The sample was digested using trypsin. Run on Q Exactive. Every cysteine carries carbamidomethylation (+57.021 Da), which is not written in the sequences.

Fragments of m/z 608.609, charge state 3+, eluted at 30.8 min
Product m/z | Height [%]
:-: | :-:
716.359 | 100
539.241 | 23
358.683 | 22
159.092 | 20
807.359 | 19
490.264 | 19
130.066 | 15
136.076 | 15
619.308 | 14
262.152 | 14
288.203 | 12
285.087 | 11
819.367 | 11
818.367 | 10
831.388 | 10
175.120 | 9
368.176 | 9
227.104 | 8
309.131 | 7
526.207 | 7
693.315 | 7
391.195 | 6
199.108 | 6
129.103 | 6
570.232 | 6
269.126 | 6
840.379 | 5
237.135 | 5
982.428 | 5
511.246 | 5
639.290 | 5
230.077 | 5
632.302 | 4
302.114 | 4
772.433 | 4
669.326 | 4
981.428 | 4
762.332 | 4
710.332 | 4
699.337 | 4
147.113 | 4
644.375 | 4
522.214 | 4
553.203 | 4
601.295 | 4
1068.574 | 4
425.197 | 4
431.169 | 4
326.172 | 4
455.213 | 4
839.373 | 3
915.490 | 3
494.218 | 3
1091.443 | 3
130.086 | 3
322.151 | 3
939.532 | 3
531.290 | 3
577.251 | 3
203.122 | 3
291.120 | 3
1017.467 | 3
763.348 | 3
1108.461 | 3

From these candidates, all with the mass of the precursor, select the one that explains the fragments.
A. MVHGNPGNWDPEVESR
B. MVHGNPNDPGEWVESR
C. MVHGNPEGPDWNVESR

Answer: A

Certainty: high
Fragment matches: 159.092 -> imm(W), 175.120 -> y(1), 199.108 -> int PE-CO, 203.122 -> a(2), 227.104 -> int PE, 237.135 -> int VH, 262.152 -> y(2), 269.126 -> int GNP, 302.114 -> int WD, 309.131 -> int HGN, 326.172 -> int PEV, 358.683 -> y(6)++, 368.176 -> b(3), 391.195 -> y(3), 425.197 -> b(4), 455.213 -> int PEVE, 490.264 -> y(4), 511.246 -> a(5), 522.214 -> b(5)-NH3, 539.241 -> b(5), 570.232 -> int PGNWD, 601.295 -> y(5)-H2O, 619.308 -> y(5), 693.315 -> b(7), 699.337 -> y(6)-NH3, 716.359 -> y(6), 807.359 -> b(8), 831.388 -> y(7), 1017.467 -> y(8), 1091.443 -> b(10)-NH3, 1108.461 -> b(10)